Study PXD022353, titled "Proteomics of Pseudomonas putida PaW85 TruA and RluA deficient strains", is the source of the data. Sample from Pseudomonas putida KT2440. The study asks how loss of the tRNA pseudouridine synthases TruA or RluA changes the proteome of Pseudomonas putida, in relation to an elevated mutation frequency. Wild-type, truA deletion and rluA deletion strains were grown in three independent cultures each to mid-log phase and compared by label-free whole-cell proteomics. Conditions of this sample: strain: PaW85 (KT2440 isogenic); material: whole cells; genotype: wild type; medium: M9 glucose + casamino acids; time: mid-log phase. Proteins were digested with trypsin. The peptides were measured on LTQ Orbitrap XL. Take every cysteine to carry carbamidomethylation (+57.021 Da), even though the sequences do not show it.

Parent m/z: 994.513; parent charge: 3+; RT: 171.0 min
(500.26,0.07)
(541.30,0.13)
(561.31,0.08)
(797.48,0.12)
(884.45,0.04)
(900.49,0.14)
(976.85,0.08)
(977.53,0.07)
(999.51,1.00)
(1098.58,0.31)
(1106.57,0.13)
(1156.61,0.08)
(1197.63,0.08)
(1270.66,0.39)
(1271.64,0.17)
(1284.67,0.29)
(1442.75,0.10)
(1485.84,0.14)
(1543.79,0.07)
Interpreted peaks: 541.30 -> y5, 999.51 -> y9, 500.26 -> y9(2+), 1098.58 -> y10 +V, 1197.63 -> y11 +V, 1284.67 -> y12 +S, 1442.75 -> y14 +SA, 1543.79 -> y15 +T, 561.31 -> b5, 900.49 -> b8 +PLE, 1156.61 -> b10 +QQ, 1270.66 -> b11 +N, 884.45 -> y8-H2O
Proposed sequence: VRFASPLEQQNPATSASVVPMMVHVTGK
Confidence: 0.90
PTMs: none
Elemental formula: C130H213N37O39S2
Calculated monoisotopic mass: 2980.5263 Da
Explained intensity: 79%
Bonds covered: 11 of 27
Organism: Pseudomonas putida
Order not fixed by the main ion series: V1-S5, P6-E8, P12-A13, S15-A16, P20-V23, H24-K28